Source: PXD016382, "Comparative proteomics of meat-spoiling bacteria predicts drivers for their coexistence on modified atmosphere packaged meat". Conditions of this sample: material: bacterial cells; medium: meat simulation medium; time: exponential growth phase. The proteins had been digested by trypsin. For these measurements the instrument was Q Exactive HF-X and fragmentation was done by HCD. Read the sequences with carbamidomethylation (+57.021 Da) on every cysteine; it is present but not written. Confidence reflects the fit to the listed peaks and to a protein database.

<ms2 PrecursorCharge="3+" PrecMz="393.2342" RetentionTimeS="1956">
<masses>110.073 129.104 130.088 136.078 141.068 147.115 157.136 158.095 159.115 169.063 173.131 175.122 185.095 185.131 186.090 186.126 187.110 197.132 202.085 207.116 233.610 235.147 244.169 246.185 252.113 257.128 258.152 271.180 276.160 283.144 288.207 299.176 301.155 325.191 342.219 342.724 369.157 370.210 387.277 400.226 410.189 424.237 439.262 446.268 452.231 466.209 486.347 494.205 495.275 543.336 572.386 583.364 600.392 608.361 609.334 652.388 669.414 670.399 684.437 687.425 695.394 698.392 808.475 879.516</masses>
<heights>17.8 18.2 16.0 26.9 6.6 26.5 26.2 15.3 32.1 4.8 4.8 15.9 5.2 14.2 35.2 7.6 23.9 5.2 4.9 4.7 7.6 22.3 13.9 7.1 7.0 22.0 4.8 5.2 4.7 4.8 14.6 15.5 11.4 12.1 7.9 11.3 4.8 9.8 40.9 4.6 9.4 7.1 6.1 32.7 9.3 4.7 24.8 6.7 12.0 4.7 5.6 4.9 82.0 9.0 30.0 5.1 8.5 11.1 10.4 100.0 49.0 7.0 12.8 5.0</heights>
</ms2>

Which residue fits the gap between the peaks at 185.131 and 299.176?
The observed gap, 114.045, agrees with the residue mass of asparagine (N), 114.043.

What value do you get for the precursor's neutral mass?
Mass (neutral) 1176.681 Da, computed as (m/z − 1.00728) × 3.

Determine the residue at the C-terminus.
Lysine (K).

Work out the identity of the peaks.
y(1) at 147.115, y(2) at 244.169, y(4) at 495.275, y(5) at 608.361, y(6) at 695.394, y(7) at 808.475, y(8) at 879.516, b(2) at 185.131, b(3) at 299.176, b(4) at 370.210, y(1)-H2O at 129.104, y(1)-NH3 at 130.088, a(2) at 157.136, a(3) at 271.180, a(4) at 342.219, ANA internal at 257.128, SINH internal at 452.231, Imm-H at 110.073

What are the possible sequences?
IANAISINHPK, probability 0.99
Probable second peptide in the scan: VSNVVIR/2 at m/z 393.75, with y(1) at 175.122, b(2) at 187.110, y(2) at 288.207, b(3) at 301.155, y(3) at 387.277, b(4) at 400.226, y(4) at 486.347, y(5) at 600.392, y(6) at 687.425